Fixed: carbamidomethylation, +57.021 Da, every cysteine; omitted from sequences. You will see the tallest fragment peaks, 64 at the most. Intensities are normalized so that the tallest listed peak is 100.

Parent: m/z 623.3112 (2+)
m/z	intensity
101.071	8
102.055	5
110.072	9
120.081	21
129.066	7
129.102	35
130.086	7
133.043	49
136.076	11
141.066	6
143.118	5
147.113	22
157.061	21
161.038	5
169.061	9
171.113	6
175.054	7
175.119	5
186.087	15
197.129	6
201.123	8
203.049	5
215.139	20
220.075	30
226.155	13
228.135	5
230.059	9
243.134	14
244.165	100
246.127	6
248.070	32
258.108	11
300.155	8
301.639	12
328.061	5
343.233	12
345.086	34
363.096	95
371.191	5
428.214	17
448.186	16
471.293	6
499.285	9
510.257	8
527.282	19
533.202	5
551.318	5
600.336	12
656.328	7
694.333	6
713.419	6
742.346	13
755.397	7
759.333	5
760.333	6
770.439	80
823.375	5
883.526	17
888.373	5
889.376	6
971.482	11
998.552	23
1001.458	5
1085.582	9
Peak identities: {"147.113": "y_1 +K", "244.165": "y_2 +P", "343.233": "y_3 +V", "471.293": "y_4 +Q", "600.336": "y_5 +E", "713.419": "y_6 +L", "770.439": "y_7 +G", "883.526": "y_8 +I", "998.552": "y_9 +D", "1085.582": "y_10 +S", "248.070": "b_2 +CS", "363.096": "b_3 +D", "533.202": "b_5 +IG", "129.102": "y_1-H2O", "130.086": "y_1-NH3", "226.155": "y_2-H2O", "230.059": "b_2-H2O", "345.086": "b_3-H2O", "133.043": "a_1", "220.075": "a_2", "143.118": "int. IG-CO", "171.113": "int. IG", "197.129": "int. VP", "215.139": "int. LE-CO", "228.135": "int. QV", "243.134": "int. LE", "258.108": "int. EQ", "300.155": "int. GLE", "371.191": "int. LEQ", "428.214": "int. GLEQ", "101.071": "imm(Q)", "102.055": "imm(E)"}
ID: CSDIGLEQVPK - near certain, 99%
Chemical formula: C52H88N14O19S
Calculated monoisotopic mass: 1244.6071 Da
Precursor error: +0.6 ppm
Explained intensity: 71%
Precursor neutral mass: 1244.608 Da
Specificity: one end was not made by the enzyme
Order not shown by the fragments: none

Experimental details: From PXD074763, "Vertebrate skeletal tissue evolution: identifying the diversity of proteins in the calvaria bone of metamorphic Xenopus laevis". The sample comes from Xenopus laevis. Experimental condition: material: calvaria bone (frontoparietal); time: stage NF60 (metamorphic tadpole). The digesting enzyme was trypsin. Spectra from Q Exactive HF-X. Charge deconvolution was applied to those fragments whose charge was readable.